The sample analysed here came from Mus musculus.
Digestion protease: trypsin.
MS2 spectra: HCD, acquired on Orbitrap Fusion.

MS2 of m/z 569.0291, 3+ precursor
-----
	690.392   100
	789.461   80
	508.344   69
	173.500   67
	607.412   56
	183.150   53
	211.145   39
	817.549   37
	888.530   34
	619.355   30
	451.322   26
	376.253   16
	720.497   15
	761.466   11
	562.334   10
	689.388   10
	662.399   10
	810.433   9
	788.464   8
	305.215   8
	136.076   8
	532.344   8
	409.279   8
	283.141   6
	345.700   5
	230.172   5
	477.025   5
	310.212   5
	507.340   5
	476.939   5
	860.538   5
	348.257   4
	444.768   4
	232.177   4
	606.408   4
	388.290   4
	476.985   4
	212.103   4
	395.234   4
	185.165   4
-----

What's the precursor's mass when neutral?
The neutral mass is 1704.065 Da, from (m/z − 1.00728) × 3.

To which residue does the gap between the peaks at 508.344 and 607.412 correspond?
The interval measures 99.068 and matches valine (V), residue mass 99.068.

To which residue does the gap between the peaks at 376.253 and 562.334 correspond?
Taking the difference yields 186.081, in agreement with tryptophan (W), residue mass 186.079.

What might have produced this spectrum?
[+304.2071]-AWGAVVPLVGK[+304.2071] (99%)

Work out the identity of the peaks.
internal PL-CO at 183.15, internal PL at 211.15, cleaved tag at 305.22, internal VPL at 310.21, a(1)+ at 348.26, b(1)+ at 376.25, y(5)++ at 409.28, y(1)+ at 451.32, y(2)+ at 508.34, b(2)+ at 562.33, y(3)+ at 607.41, b(3)+ at 619.36, a(4)+ at 662.40, b(4)+ at 690.39, y(4)+ at 720.50, a(5)+ at 761.47, b(5)+ at 789.46, y(5)+ at 817.55, a(6)+ at 860.54, b(6)+ at 888.53

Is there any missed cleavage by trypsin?
It has none.

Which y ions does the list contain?
y1, y2, y3, y4 and y5.

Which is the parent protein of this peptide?
CYFIP-related Rac1 interactor B (Cyrib, Q921M7), residues 79 to 89.